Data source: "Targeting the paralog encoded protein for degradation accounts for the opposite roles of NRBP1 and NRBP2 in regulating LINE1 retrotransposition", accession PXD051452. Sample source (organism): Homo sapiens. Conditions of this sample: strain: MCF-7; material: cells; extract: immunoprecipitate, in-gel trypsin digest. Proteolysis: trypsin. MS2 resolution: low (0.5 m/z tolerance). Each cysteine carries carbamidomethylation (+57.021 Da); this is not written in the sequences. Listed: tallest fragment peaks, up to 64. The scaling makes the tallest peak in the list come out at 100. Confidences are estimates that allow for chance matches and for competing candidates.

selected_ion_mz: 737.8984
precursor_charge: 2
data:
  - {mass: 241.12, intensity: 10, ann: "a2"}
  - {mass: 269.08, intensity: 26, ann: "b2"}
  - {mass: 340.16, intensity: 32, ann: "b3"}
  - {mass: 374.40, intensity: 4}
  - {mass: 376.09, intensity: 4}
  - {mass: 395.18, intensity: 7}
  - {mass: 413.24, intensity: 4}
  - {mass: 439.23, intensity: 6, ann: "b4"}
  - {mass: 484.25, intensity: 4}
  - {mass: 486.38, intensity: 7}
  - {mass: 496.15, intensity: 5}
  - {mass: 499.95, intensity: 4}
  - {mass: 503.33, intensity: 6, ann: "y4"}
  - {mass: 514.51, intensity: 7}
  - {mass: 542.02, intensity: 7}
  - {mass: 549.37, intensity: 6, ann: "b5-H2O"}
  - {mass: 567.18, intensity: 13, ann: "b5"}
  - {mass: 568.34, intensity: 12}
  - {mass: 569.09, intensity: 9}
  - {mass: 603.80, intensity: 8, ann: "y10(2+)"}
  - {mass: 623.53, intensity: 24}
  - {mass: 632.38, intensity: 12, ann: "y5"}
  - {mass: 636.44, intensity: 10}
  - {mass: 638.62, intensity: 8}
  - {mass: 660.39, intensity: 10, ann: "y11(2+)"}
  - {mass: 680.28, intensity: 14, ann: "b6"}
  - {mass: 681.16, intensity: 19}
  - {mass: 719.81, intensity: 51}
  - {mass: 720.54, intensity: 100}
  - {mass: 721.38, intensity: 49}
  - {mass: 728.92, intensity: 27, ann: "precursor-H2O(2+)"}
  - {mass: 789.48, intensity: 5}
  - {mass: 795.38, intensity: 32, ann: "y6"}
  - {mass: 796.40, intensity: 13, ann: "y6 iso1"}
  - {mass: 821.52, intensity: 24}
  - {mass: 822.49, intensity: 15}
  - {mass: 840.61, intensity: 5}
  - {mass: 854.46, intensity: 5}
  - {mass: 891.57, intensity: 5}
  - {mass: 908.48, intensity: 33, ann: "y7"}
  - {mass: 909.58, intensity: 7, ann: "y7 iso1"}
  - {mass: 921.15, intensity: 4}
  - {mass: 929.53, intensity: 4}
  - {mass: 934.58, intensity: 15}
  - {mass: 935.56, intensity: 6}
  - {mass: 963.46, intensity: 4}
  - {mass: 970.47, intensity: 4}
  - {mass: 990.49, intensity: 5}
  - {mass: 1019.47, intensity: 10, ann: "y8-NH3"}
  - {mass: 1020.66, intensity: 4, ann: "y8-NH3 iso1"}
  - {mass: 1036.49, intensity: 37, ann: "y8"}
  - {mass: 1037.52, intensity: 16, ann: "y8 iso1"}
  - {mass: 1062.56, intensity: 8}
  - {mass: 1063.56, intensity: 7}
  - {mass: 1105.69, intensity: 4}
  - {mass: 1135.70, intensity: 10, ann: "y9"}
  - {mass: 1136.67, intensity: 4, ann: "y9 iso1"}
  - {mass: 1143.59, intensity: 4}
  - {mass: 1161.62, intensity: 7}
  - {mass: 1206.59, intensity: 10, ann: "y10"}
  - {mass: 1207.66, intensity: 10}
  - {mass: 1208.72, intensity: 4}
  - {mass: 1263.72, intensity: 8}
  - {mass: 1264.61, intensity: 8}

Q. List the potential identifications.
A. {"[Delta:H(2)C(2)]-ELAVQIYEEARK": 0.90}

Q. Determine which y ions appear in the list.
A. y4, y5, y6, y7, y8, y9, y10 and y11.

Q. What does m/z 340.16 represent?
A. That peak, m/z 340.16, is b3: the first 3 residues (ELA), charge 1+.

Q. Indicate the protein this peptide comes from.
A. ATP-dependent RNA helicase DDX3X (DDX3X, O00571), residues 277 to 288 (other genes whose proteins hold it: 1).

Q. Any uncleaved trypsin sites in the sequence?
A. 1, on the C-terminal side of R11.